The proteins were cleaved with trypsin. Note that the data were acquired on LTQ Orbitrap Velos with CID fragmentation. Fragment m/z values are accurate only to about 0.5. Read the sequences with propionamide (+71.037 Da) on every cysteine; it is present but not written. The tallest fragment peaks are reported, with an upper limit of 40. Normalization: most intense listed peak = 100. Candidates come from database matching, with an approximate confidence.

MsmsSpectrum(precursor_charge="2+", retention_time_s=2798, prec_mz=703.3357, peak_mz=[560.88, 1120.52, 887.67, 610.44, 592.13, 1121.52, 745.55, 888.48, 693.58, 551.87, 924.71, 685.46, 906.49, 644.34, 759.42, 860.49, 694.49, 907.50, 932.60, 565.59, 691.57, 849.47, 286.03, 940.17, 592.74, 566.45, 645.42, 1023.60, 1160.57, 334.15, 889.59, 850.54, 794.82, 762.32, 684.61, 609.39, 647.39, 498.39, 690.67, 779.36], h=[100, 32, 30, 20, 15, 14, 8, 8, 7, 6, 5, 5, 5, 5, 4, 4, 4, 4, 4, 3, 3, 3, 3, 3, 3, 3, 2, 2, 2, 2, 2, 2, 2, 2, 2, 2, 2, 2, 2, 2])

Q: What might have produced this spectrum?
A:
- GEVPYTDPDWVK (99%)

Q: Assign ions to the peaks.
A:
644.34,y5
759.42,y6
860.49,y7
1023.60,y8
1120.52,y9
560.88,y9^2
610.44,y10^2
286.03,b3
647.39,b6
762.32,b7
1160.57,b10
645.42,y5 M+1
1121.52,y9 M+1

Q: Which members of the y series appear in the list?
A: y5, y6, y7, y8, y9 and y10.

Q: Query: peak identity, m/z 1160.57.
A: m/z 1160.57 is due to b10, that is, the first 10 residues (GEVPYTDPDW), charge 1+.

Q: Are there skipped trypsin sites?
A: It has none.